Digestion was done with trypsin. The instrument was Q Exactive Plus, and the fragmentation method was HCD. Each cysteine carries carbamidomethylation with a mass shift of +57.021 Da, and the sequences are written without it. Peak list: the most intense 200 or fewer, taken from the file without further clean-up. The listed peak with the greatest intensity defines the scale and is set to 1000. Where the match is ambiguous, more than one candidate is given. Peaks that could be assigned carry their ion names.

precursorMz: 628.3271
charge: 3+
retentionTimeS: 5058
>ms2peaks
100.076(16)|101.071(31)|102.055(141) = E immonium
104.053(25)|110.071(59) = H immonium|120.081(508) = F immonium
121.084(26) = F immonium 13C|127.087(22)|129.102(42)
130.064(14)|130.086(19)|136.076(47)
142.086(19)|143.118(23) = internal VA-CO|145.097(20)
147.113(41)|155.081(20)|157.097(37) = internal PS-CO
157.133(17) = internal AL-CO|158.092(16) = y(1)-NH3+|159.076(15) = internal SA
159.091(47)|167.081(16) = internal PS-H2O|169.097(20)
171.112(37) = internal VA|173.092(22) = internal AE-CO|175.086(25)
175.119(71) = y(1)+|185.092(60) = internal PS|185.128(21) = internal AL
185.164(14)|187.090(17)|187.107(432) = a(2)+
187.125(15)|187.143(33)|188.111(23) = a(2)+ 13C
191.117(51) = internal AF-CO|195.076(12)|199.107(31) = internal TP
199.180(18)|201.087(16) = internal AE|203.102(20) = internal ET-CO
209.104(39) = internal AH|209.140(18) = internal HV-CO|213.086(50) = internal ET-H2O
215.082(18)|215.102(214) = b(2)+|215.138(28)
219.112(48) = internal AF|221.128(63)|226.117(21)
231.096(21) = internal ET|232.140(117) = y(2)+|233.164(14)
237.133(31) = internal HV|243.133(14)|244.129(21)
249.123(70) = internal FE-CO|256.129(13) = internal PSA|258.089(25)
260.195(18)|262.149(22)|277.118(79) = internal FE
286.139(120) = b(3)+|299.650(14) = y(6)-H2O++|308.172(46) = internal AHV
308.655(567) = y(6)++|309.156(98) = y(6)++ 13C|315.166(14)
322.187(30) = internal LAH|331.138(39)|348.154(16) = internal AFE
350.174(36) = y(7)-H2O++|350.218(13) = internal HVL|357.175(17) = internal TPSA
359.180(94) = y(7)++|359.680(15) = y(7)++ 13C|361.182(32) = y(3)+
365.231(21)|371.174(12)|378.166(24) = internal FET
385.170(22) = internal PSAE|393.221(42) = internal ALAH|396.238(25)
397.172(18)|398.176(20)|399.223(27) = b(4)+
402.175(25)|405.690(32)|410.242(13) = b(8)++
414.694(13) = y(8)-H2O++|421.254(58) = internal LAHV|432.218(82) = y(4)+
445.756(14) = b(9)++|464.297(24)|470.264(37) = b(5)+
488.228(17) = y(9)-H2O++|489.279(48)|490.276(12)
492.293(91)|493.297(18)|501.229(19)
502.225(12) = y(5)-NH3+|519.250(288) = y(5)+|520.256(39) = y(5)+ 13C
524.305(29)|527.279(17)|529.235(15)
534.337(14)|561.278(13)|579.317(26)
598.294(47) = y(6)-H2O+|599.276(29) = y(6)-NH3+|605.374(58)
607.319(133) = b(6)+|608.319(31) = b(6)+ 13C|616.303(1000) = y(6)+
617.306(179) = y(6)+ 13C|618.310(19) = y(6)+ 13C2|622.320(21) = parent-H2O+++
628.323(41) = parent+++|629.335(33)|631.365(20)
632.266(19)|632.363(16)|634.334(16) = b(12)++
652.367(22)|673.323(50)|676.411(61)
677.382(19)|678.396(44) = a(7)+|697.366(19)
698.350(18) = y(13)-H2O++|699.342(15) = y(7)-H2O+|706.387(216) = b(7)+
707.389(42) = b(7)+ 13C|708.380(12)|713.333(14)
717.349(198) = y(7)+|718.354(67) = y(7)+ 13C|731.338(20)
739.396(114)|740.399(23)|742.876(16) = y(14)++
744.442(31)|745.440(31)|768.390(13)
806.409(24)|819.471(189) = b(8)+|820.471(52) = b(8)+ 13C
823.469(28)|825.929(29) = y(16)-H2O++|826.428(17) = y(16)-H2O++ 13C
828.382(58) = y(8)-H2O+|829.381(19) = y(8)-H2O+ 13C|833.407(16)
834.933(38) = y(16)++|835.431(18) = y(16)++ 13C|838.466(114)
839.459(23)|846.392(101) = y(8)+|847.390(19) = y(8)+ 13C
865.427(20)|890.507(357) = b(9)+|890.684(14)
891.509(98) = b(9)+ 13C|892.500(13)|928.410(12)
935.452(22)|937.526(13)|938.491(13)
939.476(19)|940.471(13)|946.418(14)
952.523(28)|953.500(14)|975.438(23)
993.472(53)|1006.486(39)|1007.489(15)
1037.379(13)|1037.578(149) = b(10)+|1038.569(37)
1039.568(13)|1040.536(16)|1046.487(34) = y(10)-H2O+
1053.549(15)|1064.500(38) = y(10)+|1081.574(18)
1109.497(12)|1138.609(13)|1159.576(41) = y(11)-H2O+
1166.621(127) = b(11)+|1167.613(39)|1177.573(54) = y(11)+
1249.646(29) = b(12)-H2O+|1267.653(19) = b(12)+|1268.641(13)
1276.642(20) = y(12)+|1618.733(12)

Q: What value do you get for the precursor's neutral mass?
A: Evaluating 3 × (m/z − 1.00728) gives 1881.959 Da.

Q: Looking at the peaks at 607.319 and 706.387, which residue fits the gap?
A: The gap amounts to 99.068; the matching residue is valine (V) at residue mass 99.068.

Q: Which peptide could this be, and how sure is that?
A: DVALAHVLAFETPSAEGR - 0.99

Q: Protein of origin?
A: NAD-dependent epimerase/dehydratase domain-containing protein (AXG93_4846s1220, A0A176VD60), residues 287 to 304; number of other genes with the same peptide: 1.

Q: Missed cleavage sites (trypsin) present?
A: No site was missed.

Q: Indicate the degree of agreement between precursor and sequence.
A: The calculated m/z comes out at 628.3268, for an error of +0.5 ppm.

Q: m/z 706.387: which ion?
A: At m/z 706.387 the ion is b(7)+, which denotes the first 7 residues (DVALAHV), charge 1+.